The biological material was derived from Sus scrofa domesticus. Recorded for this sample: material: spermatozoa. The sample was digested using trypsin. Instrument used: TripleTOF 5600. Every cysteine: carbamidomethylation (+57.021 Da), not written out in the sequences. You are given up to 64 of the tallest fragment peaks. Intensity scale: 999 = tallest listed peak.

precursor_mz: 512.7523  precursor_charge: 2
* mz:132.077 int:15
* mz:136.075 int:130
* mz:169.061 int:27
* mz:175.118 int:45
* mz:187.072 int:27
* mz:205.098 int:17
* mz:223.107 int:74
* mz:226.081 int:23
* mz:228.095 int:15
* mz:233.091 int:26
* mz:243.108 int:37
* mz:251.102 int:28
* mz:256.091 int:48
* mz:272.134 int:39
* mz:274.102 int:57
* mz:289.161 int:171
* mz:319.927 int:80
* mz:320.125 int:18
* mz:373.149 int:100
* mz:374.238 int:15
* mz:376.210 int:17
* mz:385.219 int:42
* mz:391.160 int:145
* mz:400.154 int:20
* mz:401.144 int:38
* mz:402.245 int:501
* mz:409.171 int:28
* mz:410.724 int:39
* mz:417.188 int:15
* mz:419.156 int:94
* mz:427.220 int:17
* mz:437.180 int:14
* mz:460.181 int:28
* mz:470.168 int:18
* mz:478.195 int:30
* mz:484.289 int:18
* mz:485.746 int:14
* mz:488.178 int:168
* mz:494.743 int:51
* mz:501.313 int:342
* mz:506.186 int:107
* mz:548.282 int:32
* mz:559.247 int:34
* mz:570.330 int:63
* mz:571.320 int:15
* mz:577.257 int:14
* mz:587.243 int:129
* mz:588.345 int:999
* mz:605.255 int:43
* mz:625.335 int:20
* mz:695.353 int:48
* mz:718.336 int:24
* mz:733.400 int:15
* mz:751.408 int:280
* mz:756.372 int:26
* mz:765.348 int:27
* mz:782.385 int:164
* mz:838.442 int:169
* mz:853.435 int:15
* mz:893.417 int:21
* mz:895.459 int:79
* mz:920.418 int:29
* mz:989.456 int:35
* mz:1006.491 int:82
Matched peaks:
- imm Y, 136.08
- b2-H2O, 169.06
- y1, 175.12
- b2, 187.07
- int SY-CO, 223.11
- int SY-H2O, 233.09
- int SY, 251.10
- b3-H2O, 256.09
- y2-NH3, 272.13
- b3, 274.10
- y2, 289.16
- y6++, 376.21
- y3-NH3, 385.22
- y3, 402.25
- b4-H2O, 419.16
- y4-NH3, 484.29
- y4, 501.31
- b5-H2O, 506.19
- y5-H2O, 570.33
- y5-NH3, 571.32
- y5, 588.35
- b6-H2O, 605.26
- b7-H2O, 718.34
- y6-H2O, 733.40
- y6, 751.41
- y7, 838.44
- y8, 895.46
Likeliest peptide: EGSYSVLNR
Est. probability: 90%
Could also be: none found
Theoretical neutral mass: 1023.4985 Da; Cleavages seen: 8 of 8; Observed mass: 1023.490 Da